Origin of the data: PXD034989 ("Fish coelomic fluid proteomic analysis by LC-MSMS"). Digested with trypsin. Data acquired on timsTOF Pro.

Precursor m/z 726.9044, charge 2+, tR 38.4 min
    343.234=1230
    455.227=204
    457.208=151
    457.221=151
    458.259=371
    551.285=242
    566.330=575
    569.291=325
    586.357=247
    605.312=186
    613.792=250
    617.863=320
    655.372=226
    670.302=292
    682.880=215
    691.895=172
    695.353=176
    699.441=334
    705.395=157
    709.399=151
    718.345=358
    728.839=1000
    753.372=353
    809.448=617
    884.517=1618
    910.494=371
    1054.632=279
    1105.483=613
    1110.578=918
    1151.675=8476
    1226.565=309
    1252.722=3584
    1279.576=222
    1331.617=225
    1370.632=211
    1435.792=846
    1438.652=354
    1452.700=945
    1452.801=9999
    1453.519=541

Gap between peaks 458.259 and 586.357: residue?
The distance between the peaks is 128.098, which fits the residue mass of lysine (K), 128.095.

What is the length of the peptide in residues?
14 residues.

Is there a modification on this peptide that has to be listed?
No, none to report.

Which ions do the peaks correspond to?
y3 +PVK (343.23) | y4 +D (458.26) | y5 +K (586.36) | y6 +I (699.44) | y8 +GQ (884.52) | y10 +GI (1054.63) | y11 +P (1151.68) | y12 +T (1252.72) | b6 (569.29) | b11 (1110.58) | y12-H2O^2 (617.86) | y13-NH3^2 (682.88) | b6-H2O (551.29) | prec (1452.80) | int. PGIGQI (566.33)

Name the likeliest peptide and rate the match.
AETPGIGQIKDPVK
Certainty: near certain, 99%

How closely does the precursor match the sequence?
The error is -2.9 ppm, given a calculated m/z of 726.9065.

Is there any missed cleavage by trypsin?
No cut occurred after K10, so the count is 1.